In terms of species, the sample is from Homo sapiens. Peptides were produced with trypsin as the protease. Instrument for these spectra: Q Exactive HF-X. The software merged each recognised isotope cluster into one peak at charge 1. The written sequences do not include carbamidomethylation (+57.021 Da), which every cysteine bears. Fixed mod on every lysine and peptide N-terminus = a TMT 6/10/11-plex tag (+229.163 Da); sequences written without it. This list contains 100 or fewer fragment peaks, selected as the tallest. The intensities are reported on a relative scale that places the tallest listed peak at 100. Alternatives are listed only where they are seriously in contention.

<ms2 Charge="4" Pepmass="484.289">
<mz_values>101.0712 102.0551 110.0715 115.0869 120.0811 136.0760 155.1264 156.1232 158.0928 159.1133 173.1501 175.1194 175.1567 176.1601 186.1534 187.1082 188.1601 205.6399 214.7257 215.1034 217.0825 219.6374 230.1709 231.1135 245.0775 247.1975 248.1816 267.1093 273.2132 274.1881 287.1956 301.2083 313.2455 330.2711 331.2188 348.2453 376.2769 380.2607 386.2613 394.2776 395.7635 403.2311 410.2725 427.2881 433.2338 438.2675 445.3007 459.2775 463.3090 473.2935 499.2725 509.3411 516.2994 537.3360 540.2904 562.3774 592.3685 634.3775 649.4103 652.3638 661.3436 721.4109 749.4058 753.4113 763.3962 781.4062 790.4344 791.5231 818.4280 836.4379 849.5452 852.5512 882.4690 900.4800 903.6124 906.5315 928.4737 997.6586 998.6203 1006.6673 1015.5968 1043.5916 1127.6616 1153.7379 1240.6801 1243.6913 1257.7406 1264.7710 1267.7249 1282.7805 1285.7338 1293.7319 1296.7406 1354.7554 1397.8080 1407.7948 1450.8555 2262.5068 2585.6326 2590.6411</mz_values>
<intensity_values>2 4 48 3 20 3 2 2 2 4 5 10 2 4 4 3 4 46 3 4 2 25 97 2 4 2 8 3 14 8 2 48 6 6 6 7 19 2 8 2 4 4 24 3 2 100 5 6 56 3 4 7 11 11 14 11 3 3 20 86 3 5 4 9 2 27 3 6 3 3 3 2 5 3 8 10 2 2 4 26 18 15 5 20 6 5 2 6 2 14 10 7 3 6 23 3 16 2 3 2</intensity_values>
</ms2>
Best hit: AHVDEFKSVSK
Estimated confidence: 99%
Modified residues: only the fixed ones
Backbone bonds with an ion: 10 of 10
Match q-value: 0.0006
Source protein: UTP--glucose-1-phosphate uridylyltransferase (UGP2, Q16851)
Protein positions: 313-323
Neutral mass: 1933.127 Da
Order not shown by the fragments: none
Ions assigned: 102.0551: E immonium; 110.0715: H immonium; 120.0811: F immonium; 159.1133: int. SV-28; 187.1082: int. SV; 215.1034: int. VD; 217.0825: int. DE-28; 219.6374: b2^2; 230.1709: whole tag; 245.0775: int. DE; 273.2132: a1; 301.2083: b1; 376.2769: y1; 410.2725: a2; 438.2675: b2; 445.3007: y2-18; 463.3090: y2; 509.3411: a3; 537.3360: b3; 562.3774: y3; 592.3685: int. FKS; 634.3775: int. EFK; 649.4103: y4; 652.3638: b4; 721.4109: int. EFKS; 749.4058: int. DEFK; 753.4113: a5; 763.3962: b5-18; 781.4062: b5; 900.4800: a6; 928.4737: b6; 1006.6673: y5; 1153.7379: y6; 1257.7406: a7; 1264.7710: y7-18; 1267.7249: b7-18; 1282.7805: y7; 1285.7338: b7; 1354.7554: b8-18; 1397.8080: y8